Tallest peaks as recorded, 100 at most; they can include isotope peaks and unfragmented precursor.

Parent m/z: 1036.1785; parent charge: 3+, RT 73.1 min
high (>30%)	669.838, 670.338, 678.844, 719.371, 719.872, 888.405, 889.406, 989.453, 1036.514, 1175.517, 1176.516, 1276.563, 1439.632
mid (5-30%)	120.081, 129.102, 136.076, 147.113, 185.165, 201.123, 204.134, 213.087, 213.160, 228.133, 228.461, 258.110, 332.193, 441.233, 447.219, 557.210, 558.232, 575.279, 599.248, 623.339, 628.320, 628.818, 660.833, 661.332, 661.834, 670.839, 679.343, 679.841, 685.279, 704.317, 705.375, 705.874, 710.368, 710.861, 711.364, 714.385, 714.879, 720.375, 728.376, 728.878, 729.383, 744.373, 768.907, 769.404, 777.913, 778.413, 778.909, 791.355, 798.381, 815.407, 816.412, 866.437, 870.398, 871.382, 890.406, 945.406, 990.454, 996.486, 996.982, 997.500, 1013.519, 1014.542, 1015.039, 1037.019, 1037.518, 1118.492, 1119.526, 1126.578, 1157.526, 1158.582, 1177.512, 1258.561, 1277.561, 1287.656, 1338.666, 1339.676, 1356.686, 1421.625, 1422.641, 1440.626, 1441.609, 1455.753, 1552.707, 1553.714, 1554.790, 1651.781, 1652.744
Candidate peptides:
- QEGGPFKAPTIETVVLYTGETPSEQDQGK	secure, 99%
Modifications: none | Chemical formula: C136H212N34O49 | Monoisotopic mass: 3105.5142 Da | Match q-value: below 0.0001 | From protein: Large ribosomal subunit protein bL32m (MRPL32, Q9BYC8) | Measured neutral mass: 3105.514 Da | Order taken from the database: Q1-E2, G3-K7, P9-T10
Peak annotations: 120.081 is imm. F; 129.102 is y_1-H2O; 136.076 is imm. Y; 147.113 is y_1; 185.165 is internal VL-CO; 201.123 is internal TV; 204.134 is y_2; 213.160 is internal VL; 258.110 is b_2; 332.193 is y_3; 441.233 is internal PTIE; 447.219 is y_4; 575.279 is y_5; 599.248 is b_6-NH3; 628.320 is b_12^2; 628.818 is b_12^2 M+1; 669.838 is b_13-H2O^2; 670.338 is b_13-H2O^2 M+1; 670.839 is b_13-H2O^2 M+2; 678.844 is b_13^2; 679.343 is b_13^2 M+1; 679.841 is b_13^2 M+2; 685.279 is internal PSEQDQ; 704.317 is y_6; 719.371 is b_14-H2O^2; 719.872 is b_14-H2O^2 M+1; 720.375 is b_14-H2O^2 M+2; 728.376 is b_14^2; 728.878 is b_14^2 M+1; 729.383 is b_14^2 M+2; 744.373 is b_7; 768.907 is b_15-H2O^2; 769.404 is b_15-NH3^2; 777.913 is b_15^2; 778.413 is b_15^2 M+1; 778.909 is b_15^2 M+2; 791.355 is y_7; 798.381 is b_8-NH3; 815.407 is b_8; 816.412 is b_8 M+1; 870.398 is y_8-H2O; 871.382 is y_8-NH3; 888.405 is y_8; 889.406 is y_8 M+1; 890.406 is y_8 M+2; 989.453 is y_9; 990.454 is y_9 M+1; 996.486 is b_10-NH3; 1013.519 is b_10; 1118.492 is y_10; 1126.578 is b_11; 1158.582 is b_22^2; 1175.517 is y_11; 1176.516 is y_11 M+1; 1177.512 is y_11 M+2; 1258.561 is y_12-H2O; 1276.563 is y_12; 1277.561 is y_12 M+1; 1338.666 is b_13-H2O; 1339.676 is b_13-H2O M+1; 1356.686 is b_13; 1421.625 is y_13-H2O; 1422.641 is y_13-H2O M+1; 1439.632 is y_13; 1440.626 is y_13 M+1; 1455.753 is b_14; 1552.707 is y_14; 1553.714 is y_14 M+1; 1651.781 is y_15

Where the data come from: This sample is of Homo sapiens origin. The peptides come from proteins digested with trypsin. Fragmentation: HCD; instrument: Orbitrap Exploris 480.